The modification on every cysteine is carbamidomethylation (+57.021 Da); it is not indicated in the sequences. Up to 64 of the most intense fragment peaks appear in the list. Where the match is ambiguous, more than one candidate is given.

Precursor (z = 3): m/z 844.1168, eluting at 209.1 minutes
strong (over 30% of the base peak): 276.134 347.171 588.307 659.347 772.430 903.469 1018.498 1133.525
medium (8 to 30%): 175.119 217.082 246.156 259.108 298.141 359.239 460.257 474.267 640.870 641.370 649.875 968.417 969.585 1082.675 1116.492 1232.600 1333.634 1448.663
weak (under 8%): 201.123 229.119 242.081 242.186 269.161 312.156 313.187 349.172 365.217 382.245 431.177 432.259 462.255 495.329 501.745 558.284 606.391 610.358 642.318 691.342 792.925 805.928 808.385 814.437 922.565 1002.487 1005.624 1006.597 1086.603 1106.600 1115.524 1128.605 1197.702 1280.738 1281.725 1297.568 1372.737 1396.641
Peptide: FQALKPK[Carbamyl]LLDTVDDMLANDIAR
Probability: 0.60
Other candidates: FQALK[Carbamyl]PKLLDTVDDMLANDIAR (0.35)
From protein: EH domain-containing protein 1 (EHD1, Q9H4M9)
Protein positions: 371-392
Species: Homo sapiens
Peak identities under the best match:
y(1)	175.12
y(2)	246.16
y(3)	359.24
y(4)	474.27
y(5)	588.31
y(6)	659.35
y(7)	772.43
y(8)	903.47
y(9)	1018.50
y(10)	1133.53
y(11)	1232.60
y(12)	1333.63
y(13)	1448.66
b(2)	276.13
b(3)	347.17
b(4)	460.26
b(8)	969.59
b(9)	1082.68
b(10)	1197.70
b(11)++	649.88
b(14)++	814.44
y(6)-NH3	642.32
y(10)-H2O	1115.52
y(10)-NH3	1116.49
b(2)-NH3	259.11
b(11)-H2O	1280.74
b(11)-NH3	1281.73
b(11)-H2O++	640.87
b(14)-NH3++	805.93
a(4)	432.26
TV internal	201.12
DT internal	217.08
LD internal	229.12
LK internal	242.19
PK[Carbamyl] internal	269.16
QAL internal	313.19
PK[Carbamyl]L internal	382.25
DTVD internal	431.18
PK[Carbamyl]LL internal	495.33
PK[Carbamyl]LLD internal	610.36
b(11)-H2O++ isotope	641.37

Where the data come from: Organism of origin: Homo sapiens. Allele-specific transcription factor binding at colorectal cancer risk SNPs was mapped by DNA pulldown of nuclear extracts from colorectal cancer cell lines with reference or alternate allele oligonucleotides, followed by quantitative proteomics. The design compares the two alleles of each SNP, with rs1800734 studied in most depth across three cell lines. The sample: strain: LoVo. The proteins were cleaved with trypsin. The peptide ions were fragmented by HCD.